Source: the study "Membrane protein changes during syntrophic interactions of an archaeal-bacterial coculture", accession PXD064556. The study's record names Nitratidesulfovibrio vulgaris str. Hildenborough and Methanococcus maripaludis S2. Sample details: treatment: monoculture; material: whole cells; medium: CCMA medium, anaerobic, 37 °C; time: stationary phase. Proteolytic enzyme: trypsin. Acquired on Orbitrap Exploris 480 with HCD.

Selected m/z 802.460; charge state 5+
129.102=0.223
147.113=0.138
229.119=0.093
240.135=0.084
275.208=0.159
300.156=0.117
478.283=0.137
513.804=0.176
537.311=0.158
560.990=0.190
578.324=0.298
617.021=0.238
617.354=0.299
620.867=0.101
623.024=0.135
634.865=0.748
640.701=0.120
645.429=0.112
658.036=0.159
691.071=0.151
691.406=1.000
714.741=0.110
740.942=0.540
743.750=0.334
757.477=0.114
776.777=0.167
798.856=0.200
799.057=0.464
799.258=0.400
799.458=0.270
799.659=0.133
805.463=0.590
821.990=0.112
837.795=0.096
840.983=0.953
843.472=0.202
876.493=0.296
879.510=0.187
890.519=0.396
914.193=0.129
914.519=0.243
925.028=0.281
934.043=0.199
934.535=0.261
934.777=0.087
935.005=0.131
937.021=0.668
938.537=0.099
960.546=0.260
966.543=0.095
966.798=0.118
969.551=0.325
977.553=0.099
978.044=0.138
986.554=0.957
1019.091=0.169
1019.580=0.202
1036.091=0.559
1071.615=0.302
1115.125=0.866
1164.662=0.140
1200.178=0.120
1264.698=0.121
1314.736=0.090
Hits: unassigned